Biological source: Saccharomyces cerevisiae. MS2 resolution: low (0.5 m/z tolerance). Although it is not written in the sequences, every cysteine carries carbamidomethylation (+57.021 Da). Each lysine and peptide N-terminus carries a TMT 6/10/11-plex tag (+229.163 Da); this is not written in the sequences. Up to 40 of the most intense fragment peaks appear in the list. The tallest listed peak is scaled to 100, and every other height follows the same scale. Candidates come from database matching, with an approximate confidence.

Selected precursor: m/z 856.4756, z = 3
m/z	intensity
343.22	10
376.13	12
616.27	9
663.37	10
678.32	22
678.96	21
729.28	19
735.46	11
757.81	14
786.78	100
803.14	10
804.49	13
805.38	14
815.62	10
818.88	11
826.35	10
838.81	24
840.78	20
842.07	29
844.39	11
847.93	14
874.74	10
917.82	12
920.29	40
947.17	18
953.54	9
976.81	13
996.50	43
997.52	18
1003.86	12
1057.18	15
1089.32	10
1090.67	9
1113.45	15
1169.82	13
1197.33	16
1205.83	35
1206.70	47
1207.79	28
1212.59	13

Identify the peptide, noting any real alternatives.
LICLPGKDTDGFETWK
Estimated probability: 0.99

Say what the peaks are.
b1 (343.22), y1 (376.13), b3 (616.27), y3 (663.37), b8 2+ (678.32), b4 or b9 2+ (729.28), b10 2+ (786.78), b5 (826.35), y12 2+ (920.29), y13 2+ (976.81), y6 (996.50), y6 13C (997.52), b14 2+ (1003.86), y15 2+ (1113.45), y8 (1212.59)

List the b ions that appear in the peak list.
b1, b3, b5, b8, b10 and b14.

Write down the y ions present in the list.
y1, y3, y6, y8, y12, y13 and y15.

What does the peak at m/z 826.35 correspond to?
m/z 826.35 is b5: the first 5 residues (LICLP), charge 1+.

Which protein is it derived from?
Alcohol O-acetyltransferase 2 (ATF2, P53296), residues 166 to 181.